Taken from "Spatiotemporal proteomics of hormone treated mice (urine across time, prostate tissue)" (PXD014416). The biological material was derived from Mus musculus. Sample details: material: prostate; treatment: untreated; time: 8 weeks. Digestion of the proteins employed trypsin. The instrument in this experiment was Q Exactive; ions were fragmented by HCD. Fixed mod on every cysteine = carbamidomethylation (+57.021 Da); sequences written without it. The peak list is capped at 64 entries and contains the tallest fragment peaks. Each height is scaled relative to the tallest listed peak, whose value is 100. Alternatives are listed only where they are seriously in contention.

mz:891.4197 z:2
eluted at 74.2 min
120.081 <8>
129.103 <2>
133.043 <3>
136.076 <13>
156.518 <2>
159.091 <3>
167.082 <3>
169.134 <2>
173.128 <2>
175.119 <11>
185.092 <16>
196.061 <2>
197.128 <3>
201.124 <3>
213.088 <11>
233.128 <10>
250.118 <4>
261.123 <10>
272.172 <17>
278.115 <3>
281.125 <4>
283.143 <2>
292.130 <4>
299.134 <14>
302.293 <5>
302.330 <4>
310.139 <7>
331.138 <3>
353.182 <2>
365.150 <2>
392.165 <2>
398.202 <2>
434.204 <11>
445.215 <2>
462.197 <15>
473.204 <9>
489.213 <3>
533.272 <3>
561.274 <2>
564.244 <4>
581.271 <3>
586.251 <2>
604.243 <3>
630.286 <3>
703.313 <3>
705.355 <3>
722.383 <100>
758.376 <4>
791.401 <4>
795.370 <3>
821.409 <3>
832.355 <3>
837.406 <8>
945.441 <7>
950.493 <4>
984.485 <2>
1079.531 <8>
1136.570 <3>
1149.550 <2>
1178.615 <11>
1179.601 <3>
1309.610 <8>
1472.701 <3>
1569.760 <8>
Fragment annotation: 136.08 immonium Y; 169.13 int. PV-CO; 173.13 int. VT-CO; 175.12 y1; 185.09 a2; 197.13 int. PV; 201.12 int. VT; 213.09 b2; 233.13 int. PY-CO; 261.12 int. PY; 292.13 b3-H2O; 310.14 b3; 392.17 int. PYM; 473.20 b4; 489.21 int. PPYM; 604.24 b5; 703.31 b6; 705.36 y6-NH3; 722.38 y6; 832.36 b7; 837.41 y7; 945.44 b8; 950.49 y8; 1079.53 y9; 1178.62 y10; 1472.70 y12; 1569.76 y13
What it could be:
1) DPPYMVELDPVTSYR - very high, 99%
Modifications: none
Formula: C80H120N18O26S
Monoisotopic mass: 1780.8342 Da
Error: -5.2 ppm
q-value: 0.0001
Protein match: Protein-glutamine gamma-glutamyltransferase 4 (Tgm4, Q8BZH1)
Species: Mus musculus
Neutral mass: 1780.825 Da